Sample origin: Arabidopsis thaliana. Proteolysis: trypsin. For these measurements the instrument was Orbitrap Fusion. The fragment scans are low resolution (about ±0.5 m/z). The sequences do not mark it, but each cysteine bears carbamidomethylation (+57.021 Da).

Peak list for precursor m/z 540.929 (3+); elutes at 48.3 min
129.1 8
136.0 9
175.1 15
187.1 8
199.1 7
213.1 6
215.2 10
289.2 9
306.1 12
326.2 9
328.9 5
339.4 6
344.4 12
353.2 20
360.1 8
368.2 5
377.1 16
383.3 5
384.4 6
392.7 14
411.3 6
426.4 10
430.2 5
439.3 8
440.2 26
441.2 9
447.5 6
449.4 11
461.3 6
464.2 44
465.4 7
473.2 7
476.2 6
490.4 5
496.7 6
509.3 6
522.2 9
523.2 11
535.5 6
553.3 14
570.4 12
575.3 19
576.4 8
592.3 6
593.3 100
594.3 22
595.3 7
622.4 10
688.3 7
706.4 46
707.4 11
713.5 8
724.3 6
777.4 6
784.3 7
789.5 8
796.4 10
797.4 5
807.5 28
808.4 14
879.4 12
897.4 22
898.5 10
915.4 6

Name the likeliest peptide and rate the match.
LPDLNCTTIESAMR (confidence 99%)

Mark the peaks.
y1 at 175.1; y2 at 306.1; y3 at 377.1; y4 at 464.2; y5 at 593.3; y6 at 706.4; y7 at 807.5; b3 at 326.2; b4 at 439.3; b5 at 553.3; b6 at 713.5; b8 at 915.4; y3-NH3 at 360.1; y5-H2O at 575.3; y6-H2O at 688.3; b7-H2O at 796.4; b8-H2O at 897.4; b8-H2O^2 at 449.4; b10-H2O^2 at 570.4; y4 M+1 at 465.4; y5-H2O M+1 at 576.4; y5 M+1 at 594.3; y6 M+1 at 707.4; y7 M+1 at 808.4; b8-H2O M+1 at 898.5